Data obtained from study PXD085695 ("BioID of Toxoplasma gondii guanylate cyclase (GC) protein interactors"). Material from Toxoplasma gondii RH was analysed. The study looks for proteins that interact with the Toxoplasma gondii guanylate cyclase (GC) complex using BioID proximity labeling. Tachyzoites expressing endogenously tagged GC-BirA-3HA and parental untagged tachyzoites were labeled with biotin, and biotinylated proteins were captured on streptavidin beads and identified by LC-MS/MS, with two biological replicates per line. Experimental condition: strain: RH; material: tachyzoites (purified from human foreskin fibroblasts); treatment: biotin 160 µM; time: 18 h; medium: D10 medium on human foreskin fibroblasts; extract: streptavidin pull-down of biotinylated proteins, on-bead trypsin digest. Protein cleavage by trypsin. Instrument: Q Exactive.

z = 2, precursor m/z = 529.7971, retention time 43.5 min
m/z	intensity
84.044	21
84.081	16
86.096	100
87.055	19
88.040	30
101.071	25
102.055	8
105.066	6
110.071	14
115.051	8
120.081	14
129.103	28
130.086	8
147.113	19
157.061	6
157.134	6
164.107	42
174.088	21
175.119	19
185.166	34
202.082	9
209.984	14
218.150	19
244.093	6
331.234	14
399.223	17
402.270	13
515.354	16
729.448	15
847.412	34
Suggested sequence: NSQDVLAIAK (99%)
Mods: none
Molecular formula: C45H79N13O16
Error: +2.7 ppm
Explained intensity: 66%
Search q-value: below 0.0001
From protein: Pyridine nucleotide-disulfide oxidoreductase domain-containing protein (BN1205_040660, B6KNZ3)
Taxon: Toxoplasma gondii
Measured neutral mass: 1057.580 Da
Residues the ladder does not order: N1-S2, D4-V5
Peak identities:
84.044	imm Q-NH3
84.081	imm K-NH3
86.096	imm L/I
87.055	a1
88.040	imm D
101.071	imm Q
129.103	y1-H2O
130.086	y1-NH3
147.113	y1
174.088	a2
202.082	b2
218.150	y2
244.093	internal-QD
331.234	y3
399.223	internal-DVLA
402.270	y4
515.354	y5
729.448	y7